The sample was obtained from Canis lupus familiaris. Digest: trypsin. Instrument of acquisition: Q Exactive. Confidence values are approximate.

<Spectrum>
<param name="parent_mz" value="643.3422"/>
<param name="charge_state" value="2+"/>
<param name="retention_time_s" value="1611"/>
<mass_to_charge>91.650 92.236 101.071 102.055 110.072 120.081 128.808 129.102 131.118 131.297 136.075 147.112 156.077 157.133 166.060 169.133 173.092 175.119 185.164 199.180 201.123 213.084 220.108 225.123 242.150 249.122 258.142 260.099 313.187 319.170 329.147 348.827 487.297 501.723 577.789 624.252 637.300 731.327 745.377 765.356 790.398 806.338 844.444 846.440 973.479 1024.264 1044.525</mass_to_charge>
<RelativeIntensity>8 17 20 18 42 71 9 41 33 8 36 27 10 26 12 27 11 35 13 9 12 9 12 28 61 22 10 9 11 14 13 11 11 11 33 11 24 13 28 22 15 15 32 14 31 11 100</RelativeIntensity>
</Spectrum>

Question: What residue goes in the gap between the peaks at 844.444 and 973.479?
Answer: The gap comes to 129.035. The residue that fits is glutamate (E), residue mass 129.043.

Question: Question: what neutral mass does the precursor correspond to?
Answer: Result 1284.670 Da; calc: (m/z − 1.00728) × 2.

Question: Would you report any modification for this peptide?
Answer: Nope.

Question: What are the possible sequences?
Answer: IQAEVEEQLAR (confident, 99%)

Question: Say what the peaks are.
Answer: 101.071 is imm(Q); 102.055 is imm(E); 175.119 is y1; 225.123 is b2-NH3; 242.150 is b2; 313.187 is b3; 487.297 is y4; 577.789 is y10-H2O++; 745.377 is y6; 844.444 is y7; 973.479 is y8; 1044.525 is y9

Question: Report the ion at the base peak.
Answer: The ion at m/z 1044.525 is y9, corresponding to the last 9 residues (AEVEEQLAR), charge 1+.

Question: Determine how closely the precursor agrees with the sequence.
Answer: A theoretical m/z of 643.3410 puts the error at +1.9 ppm.